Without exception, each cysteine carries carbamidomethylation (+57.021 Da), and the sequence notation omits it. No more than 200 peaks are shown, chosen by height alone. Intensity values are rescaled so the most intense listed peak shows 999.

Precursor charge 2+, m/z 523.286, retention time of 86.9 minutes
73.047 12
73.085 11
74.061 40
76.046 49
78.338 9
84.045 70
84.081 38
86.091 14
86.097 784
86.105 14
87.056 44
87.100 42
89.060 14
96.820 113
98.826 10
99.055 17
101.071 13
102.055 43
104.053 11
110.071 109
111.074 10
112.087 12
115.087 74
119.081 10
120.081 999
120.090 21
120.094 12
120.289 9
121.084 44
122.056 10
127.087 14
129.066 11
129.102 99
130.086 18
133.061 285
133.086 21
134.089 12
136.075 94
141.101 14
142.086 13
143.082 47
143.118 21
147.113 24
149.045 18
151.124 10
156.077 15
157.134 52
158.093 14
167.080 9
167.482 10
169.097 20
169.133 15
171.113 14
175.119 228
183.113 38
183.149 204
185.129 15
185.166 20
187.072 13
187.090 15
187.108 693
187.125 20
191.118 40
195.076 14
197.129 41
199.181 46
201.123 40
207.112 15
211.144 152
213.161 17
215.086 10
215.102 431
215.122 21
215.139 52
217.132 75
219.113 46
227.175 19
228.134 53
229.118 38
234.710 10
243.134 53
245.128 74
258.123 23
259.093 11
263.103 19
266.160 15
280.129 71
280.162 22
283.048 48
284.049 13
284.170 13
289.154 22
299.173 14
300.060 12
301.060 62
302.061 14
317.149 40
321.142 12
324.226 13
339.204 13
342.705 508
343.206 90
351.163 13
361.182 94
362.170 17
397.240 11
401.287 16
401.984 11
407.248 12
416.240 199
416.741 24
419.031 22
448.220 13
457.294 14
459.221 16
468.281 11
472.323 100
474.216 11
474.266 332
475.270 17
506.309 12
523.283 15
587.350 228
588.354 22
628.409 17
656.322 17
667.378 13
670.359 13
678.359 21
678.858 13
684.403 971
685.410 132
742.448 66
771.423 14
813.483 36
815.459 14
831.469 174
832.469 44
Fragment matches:
- 175.119: y1
- 361.182: y3
- 474.266: y4
- 587.350: y5
- 684.403: y6
- 342.705: y6++
- 831.469: y7
- 416.240: y7++
- 215.102: b2
- 362.170: b3
- 459.221: b4
- 158.093: y1-NH3
- 667.378: b6-H2O
- 187.108: a2
- 523.283: precursor++
- 157.134: int IA-CO
- 183.149: int PI-CO
- 185.129: int IA
- 187.072: int AD
- 199.181: int II-CO
- 211.144: int PI
- 217.132: int FP-CO
- 227.175: int II
- 245.128: int FP
- 324.226: int PII
- 86.097: L/I immonium
- 112.087: R-NH3 immonium
- 120.081: F immonium
- 87.100: L/I immonium M+1
- 343.206: y6++ M+1
- 416.741: y7++ M+1
- 475.270: y4 M+1
- 588.354: y5 M+1
- 685.410: y6 M+1
- 832.469: y7 M+1
First choice: DVFPIIADR 99%
PTMs: none | Molecular formula: C48H76N12O14 | Explained intensity: 69% | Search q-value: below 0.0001 | Protein match: N5-carboxyaminoimidazole ribonucleotide synthase (purK, P09029) | Taxon: Escherichia coli | Order taken from the database: D1-V2, A7-D8

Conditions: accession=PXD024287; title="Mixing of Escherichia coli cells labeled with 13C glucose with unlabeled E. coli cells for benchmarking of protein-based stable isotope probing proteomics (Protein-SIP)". In terms of species, the sample is from Escherichia coli. Protease for the digest: trypsin. Fragmentation by HCD; spectra measured on Q Exactive Plus.